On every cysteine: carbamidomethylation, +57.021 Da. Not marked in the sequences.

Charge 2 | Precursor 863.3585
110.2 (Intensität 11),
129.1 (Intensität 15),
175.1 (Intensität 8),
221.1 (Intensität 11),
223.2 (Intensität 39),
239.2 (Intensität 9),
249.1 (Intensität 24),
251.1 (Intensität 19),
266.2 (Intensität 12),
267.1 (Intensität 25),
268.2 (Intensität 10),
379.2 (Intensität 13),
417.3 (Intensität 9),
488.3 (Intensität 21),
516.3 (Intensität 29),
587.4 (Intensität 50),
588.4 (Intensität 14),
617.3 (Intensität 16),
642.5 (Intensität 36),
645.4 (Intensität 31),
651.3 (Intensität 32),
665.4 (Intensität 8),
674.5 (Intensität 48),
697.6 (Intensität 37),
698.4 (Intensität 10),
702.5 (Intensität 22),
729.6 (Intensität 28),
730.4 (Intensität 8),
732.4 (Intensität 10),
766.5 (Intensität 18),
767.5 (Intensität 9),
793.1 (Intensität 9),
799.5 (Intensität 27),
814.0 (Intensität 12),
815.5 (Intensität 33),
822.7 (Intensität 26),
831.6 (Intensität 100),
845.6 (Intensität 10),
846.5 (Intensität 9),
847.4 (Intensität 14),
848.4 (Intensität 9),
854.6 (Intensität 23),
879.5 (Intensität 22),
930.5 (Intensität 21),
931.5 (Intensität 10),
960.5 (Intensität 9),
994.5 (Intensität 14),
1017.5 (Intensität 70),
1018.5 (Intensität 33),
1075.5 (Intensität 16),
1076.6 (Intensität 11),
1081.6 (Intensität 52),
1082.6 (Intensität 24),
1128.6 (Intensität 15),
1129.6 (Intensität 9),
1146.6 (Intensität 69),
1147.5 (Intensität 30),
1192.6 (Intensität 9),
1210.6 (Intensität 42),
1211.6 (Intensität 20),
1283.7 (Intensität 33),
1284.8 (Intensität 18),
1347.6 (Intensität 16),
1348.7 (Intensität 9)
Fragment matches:
- 175.1: y1
- 417.3: y3
- 651.3: y5
- 766.5: y6
- 879.5: y7
- 994.5: y8
- 1081.6: y9
- 1210.6: y10
- 1347.6: y11
- 674.5: y11++
- 251.1: b2
- 379.2: b3
- 516.3: b4
- 645.4: b5
- 732.4: b6
- 847.4: b7
- 960.5: b8
- 1075.5: b9
- 1192.6: y10-H2O
- 223.2: a2
- 488.3: a4
- 617.3: a5
- 854.6: precursor-H2O++
- 110.2: imm H
- 767.5: y6 13C
- 848.4: b7 13C
- 1076.6: b9 13C
- 1082.6: y9 13C
- 1211.6: y10 13C
- 1348.7: y11 13C
Proposed peptide: SYQHESDLDSM(ox)QNR
Probability: 99%
Mods: oxidation on M11
Formula: C68H104N22O29S
Theoretical neutral mass: 1724.7060 Da
Error: -2.1 ppm
Intensity explained: 41%
Cleavages seen: 10 of 13
Protein: Tropomyosin (A0A913WTM8)
Taxon: Exaiptasia diaphana
Observed mass: 1724.702 Da

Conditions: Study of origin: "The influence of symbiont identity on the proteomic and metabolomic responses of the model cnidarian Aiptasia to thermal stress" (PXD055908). The analysed material came from Exaiptasia diaphana. Sample details: material: host tissue fraction (symbionts removed). Protein cleavage by trypsin. The measurements used Orbitrap Fusion Lumos as the mass spectrometer and HCD for fragmentation. Fragment masses are of low resolution, good to about 0.5 m/z.